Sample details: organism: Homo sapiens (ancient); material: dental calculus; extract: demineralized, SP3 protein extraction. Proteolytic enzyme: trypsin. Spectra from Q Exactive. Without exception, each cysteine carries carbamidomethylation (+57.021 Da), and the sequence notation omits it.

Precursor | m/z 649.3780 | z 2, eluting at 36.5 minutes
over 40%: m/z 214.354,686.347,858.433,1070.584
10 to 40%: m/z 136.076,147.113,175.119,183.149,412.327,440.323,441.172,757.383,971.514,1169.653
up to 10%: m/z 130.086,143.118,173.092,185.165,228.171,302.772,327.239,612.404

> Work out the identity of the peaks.
147.113 y1
686.347 y7
757.383 y8
858.433 y9
971.514 y10
1070.584 y11
1169.653 y12
228.171 b2
327.239 b3
440.323 b4
612.404 b6
130.086 y1-NH3
412.327 a4
173.092 internal TA
441.172 internal PGGND

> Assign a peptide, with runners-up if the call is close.
KVVITAPGGNDVK
Confidence in the match: 0.99
Close rivals: none

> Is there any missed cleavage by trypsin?
1, located after K1.